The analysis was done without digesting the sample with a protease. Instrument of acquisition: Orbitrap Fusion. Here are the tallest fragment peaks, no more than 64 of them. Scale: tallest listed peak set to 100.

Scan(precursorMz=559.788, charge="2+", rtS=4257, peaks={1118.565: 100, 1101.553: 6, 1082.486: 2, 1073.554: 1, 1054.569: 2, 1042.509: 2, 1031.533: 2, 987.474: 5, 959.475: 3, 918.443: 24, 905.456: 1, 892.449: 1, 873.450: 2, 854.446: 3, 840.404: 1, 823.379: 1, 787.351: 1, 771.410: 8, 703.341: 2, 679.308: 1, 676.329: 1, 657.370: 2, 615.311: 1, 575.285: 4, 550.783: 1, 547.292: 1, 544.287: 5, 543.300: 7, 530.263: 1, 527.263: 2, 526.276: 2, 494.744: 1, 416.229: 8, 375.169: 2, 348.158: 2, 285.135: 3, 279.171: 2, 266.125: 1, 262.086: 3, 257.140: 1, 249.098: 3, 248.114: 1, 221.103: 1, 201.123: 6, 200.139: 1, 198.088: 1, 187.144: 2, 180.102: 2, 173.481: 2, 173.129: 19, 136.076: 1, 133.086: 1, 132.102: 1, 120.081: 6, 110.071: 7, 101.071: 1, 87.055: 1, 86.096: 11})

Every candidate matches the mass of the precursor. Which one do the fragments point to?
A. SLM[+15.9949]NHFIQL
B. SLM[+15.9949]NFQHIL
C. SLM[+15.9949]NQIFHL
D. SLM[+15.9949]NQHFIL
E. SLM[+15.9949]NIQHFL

E fits best.

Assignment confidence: 99%
Peak labels:
mz,ion
86.096,imm(L/I)
87.055,imm(N)
101.071,imm(Q)
110.071,imm(H)
120.081,imm(F)
132.102,y1
173.129,a2
201.123,b2
257.140,internal HF-CO
262.086,internal M[+15.9949]N
266.125,internal QH
279.171,y2
285.135,internal HF
348.158,b3
375.169,internal LM[+15.9949]N
416.229,y3
526.276,y4-H2O
527.263,y4-NH3
544.287,y4
547.292,a5
550.783,parent-H2O^2
575.285,b5
657.370,y5
703.341,b6
771.410,y6
823.379,b7-NH3
840.404,b7
854.446,y7-CH4SO
918.443,y7
959.475,a8
987.474,b8
1031.533,y8
1118.565,parent